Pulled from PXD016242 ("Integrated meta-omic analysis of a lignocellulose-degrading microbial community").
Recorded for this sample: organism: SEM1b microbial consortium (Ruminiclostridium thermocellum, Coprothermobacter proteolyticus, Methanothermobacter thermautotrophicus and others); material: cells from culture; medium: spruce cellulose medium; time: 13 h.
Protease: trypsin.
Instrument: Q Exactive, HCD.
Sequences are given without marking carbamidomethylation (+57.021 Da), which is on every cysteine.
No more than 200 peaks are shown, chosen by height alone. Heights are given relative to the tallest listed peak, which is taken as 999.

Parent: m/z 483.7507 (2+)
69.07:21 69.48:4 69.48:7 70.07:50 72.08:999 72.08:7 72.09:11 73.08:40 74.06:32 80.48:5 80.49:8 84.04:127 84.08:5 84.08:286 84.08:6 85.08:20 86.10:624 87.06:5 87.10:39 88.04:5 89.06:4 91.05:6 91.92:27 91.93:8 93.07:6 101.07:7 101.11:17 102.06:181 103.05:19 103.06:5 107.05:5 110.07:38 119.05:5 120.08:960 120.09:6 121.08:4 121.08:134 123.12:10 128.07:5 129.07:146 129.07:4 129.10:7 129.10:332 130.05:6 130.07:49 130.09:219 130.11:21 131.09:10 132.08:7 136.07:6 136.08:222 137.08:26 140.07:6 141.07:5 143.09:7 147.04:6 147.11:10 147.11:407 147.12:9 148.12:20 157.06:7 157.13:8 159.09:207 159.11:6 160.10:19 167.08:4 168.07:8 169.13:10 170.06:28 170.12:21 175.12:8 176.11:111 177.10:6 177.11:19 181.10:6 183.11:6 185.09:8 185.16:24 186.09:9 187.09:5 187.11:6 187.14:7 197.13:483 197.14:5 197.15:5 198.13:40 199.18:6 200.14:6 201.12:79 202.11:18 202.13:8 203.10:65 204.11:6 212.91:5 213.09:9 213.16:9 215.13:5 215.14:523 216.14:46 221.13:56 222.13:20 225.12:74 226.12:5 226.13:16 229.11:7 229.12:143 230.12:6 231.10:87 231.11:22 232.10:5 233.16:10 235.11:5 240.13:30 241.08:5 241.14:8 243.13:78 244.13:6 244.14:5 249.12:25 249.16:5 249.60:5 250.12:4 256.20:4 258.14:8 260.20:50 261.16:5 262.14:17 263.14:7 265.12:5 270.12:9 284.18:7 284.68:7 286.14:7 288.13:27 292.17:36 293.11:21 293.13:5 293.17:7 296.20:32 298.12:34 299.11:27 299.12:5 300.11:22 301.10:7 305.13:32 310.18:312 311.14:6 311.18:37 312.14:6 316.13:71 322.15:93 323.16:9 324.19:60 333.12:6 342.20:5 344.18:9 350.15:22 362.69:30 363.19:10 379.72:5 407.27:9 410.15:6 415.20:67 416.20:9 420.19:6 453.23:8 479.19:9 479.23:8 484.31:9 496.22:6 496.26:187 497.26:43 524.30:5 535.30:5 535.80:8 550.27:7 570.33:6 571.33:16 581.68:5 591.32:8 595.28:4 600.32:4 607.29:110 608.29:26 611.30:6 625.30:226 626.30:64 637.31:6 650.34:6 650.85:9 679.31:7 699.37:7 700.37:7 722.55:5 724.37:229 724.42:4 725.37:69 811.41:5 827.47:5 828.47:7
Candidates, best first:
#1 EIVEWYK: 0.99
PTMs: none
Calculated monoisotopic mass: 965.4858 Da
Intensity explained: 66%
Bond coverage: 5 of 6
Protein: Peptidyl-tRNA hydrolase (pth, A3DIQ1)
Residues: 84-90
Precursor neutral mass: 965.487 Da
Ions assigned: 72.08 [immonium V], 86.10 [immonium L/I], 215.14 [a2], 147.11 [y1], 129.10 [y1-H2O], 310.18 [y2], 84.08 [immonium K-NH3], 724.37 [y5], 625.30 [y4], 136.08 [immonium Y], 130.09 [y1-NH3], 159.09 [immonium W], 496.26 [y3], 102.06 [a1], 229.12 [int VE], 84.04 [immonium E-H2O], 607.29 [y4-H2O], 322.15 [int WY-CO], 201.12 [int VE-CO], 243.13 [b2], 225.12 [b2-H2O], 316.13 [int EW], 725.37 [y5 M+1], 415.20 [int VEW], 626.30 [y4 M+1], 324.19 [b3-H2O], 216.14 [a2 M+1], 497.26 [y3 M+1], 73.08 [immonium V M+1], 87.10 [immonium L/I M+1], 311.18 [y2 M+1], 292.17 [y2-H2O], 298.12 [int EW-H2O], 362.69 [y5++], 288.13 [int EW-CO], 608.29 [y4-H2O M+1], 137.08 [immonium Y M+1], 185.16 [int IV-CO], 350.15 [int WY], 85.08 [immonium K-NH3 M+1], 148.12 [y1 M+1], 160.10 [immonium W M+1], 101.11 [immonium K], 226.13 [b2-H2O M+1], 363.19 [y5++ M+1], 131.09 [y1-NH3 M+1], 479.19 [int EWY], 416.20 [int VEW M+1], 213.16 [int IV], 323.16 [int WY-CO M+1], 202.13 [int VE-CO M+1], 479.23 [y3-NH3], 453.23 [b4-H2O], 293.17 [y2-H2O M+1], 230.12 [int VE M+1], 103.06 [a1 M+1], 299.12 [int EW-H2O M+1], 342.20 [b3], 244.14 [b2 M+1]